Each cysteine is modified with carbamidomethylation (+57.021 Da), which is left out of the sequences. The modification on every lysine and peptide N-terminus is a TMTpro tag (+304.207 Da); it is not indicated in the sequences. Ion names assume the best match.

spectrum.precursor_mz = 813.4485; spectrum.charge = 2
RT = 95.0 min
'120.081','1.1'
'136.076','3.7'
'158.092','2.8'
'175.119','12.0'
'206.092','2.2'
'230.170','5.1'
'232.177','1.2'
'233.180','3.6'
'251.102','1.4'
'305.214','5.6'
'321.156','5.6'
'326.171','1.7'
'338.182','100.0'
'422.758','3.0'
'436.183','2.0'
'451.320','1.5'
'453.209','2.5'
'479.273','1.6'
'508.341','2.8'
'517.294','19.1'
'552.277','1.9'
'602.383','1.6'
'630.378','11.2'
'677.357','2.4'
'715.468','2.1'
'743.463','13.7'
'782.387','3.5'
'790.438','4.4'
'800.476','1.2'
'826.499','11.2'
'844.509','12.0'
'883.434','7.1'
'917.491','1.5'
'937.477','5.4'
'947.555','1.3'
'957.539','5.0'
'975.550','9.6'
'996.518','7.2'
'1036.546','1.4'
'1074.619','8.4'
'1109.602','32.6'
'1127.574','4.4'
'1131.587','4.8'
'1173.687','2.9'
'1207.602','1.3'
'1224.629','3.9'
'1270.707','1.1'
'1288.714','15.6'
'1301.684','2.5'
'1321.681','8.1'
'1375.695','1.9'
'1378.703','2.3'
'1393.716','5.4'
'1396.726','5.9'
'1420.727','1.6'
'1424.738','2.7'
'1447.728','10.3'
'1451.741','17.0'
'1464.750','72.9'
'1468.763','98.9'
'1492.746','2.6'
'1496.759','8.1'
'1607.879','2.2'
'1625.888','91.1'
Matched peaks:
338.182 → y2
1625.888 → precursor
1109.602 → y9
517.294 → b2
1288.714 → b9
743.463 → b4
844.509 → b5
175.119 → y1
826.499 → b5-H2O
630.378 → b3
975.550 → b6
1074.619 → b7
996.518 → y8
883.434 → y7
321.156 → y2-NH3
305.214 → whole tag
957.539 → b6-H2O
1224.629 → y10
136.076 → Y immonium
782.387 → y6
1173.687 → b8
158.092 → y1-NH3
453.209 → y3
715.468 → a4
436.183 → y3-NH3
552.277 → y4
602.383 → a3
1207.602 → y10-NH3
947.555 → a6
1270.707 → b9-H2O
Possible peptides:
* PDLLTMVVDYR 99%
Formula: C67[13C]7H121N15[15N]2O21S
Monoisotopic mass: 1624.8819 Da
Precursor error: +0.3 ppm
Intensity explained: 58%
From protein: Astrocytic phosphoprotein PEA-15 (Pea15, Q5U318)
Organism: Rattus norvegicus
Neutral mass: 1624.882 Da
Order not shown by the fragments: none

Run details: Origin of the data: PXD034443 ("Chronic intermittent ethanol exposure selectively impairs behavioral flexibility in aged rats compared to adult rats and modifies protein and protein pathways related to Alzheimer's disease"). Source species: Rattus norvegicus. The sample: material: hippocampus; time: aged (70 weeks old at start); tmt mix: ethanol gavage and water gavage rats; fraction: 10. The proteins had been digested by trypsin. MS used: Q Exactive HF.